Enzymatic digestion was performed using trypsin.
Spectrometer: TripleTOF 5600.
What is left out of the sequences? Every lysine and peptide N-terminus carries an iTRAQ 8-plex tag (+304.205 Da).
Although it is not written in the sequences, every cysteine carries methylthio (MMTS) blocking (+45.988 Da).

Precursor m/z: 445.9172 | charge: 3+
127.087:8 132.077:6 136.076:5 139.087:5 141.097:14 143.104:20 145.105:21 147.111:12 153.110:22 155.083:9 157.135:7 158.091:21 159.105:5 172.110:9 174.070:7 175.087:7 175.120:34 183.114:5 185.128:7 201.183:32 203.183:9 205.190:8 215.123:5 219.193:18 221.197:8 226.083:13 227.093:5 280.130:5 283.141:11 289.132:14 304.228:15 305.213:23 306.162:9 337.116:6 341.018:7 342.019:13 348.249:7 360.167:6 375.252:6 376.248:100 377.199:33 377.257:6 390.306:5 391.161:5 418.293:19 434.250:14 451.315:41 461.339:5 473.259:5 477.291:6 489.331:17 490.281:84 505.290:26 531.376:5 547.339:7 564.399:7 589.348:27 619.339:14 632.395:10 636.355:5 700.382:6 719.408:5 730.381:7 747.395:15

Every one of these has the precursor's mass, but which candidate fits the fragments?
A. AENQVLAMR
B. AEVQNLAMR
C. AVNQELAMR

Candidate A.

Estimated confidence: 99%
Ions assigned:
internal LA-CO: 157.135
y1-NH3: 158.091
y1: 175.120
internal LA: 185.128
y2-NH3: 289.132
whole tag: 305.213
y2: 306.162
a1: 348.249
y3-NH3: 360.167
b1: 376.248
y3: 377.199
y4-NH3: 473.259
a2: 477.291
y4: 490.281
b2: 505.290
y5: 589.348
b3: 619.339
y6-NH3: 700.382
b4-NH3: 730.381
b4: 747.395